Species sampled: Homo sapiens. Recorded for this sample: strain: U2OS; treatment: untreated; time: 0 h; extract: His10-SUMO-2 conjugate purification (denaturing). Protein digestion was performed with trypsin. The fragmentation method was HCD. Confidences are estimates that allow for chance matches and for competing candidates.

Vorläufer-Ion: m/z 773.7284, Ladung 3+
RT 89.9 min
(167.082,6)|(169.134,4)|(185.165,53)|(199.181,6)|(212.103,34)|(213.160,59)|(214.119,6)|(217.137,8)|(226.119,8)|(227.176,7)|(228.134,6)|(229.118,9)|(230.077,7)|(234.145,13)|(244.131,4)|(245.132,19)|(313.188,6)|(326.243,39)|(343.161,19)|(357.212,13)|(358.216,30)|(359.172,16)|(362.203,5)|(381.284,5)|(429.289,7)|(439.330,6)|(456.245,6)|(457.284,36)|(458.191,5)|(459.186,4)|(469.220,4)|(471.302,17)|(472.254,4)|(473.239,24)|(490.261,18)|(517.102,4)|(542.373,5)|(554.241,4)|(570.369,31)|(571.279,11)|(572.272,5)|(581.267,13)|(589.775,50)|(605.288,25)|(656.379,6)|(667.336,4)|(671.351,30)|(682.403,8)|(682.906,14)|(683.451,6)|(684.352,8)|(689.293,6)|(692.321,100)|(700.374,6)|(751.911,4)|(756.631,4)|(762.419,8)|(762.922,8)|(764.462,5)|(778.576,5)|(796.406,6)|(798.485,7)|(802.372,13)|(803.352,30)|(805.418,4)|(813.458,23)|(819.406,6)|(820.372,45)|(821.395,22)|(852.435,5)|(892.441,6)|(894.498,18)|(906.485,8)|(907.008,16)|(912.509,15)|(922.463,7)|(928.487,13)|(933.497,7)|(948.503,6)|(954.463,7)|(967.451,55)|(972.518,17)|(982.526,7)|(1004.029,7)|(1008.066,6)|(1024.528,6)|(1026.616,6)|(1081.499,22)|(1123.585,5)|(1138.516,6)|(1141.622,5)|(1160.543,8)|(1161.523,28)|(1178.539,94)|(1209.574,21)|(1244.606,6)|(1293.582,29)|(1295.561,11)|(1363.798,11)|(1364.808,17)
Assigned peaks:
m/z 185.165: a2
m/z 199.181: int(IL-CO)
m/z 212.103: int(PN)
m/z 213.160: b2
m/z 217.137: int(LM-CO)
m/z 227.176: int(IL)
m/z 228.134: int(NL)
m/z 229.118: int(LD)
m/z 230.077: int(DN)
m/z 234.145: y2
m/z 245.132: int(LM)
m/z 326.243: b3
m/z 343.161: int(LDN)
m/z 358.216: int(ILM)
m/z 359.172: int(PNF)
m/z 362.203: y3
m/z 429.289: a4
m/z 456.245: int(LLDN)
m/z 457.284: b4
m/z 458.191: int(DNLD)
m/z 459.186: int(QSDQ)
m/z 471.302: int(ILML)
m/z 472.254: y4-H2O
m/z 473.239: y4-NH3
m/z 490.261: y4
m/z 542.373: a5
m/z 570.369: b5
m/z 581.267: y10-NH3++
m/z 589.775: y10++
m/z 605.288: y5
m/z 683.451: b6
m/z 689.293: int(PNFQSD)
m/z 692.321: y6
m/z 798.485: b7
m/z 802.372: y7-H2O
m/z 803.352: y7-NH3
m/z 820.372: y7
m/z 967.451: y8
m/z 1081.499: y9
m/z 1160.543: y10-H2O
m/z 1161.523: y10-NH3
m/z 1178.539: y10
m/z 1293.582: y11
Call: VILMLLDNLDPNFQSDQQSK via the M+1 peak
Est. probability: 0.85
Source protein: Histone-lysine N-methyltransferase EHMT2 (EHMT2, Q96KQ7) | Location: 666-685 | Precursor neutral mass: 2318.163 Da (M+1 peak) | Order not fixed by the main ion series: V1-I2, N8-L9, S19-K20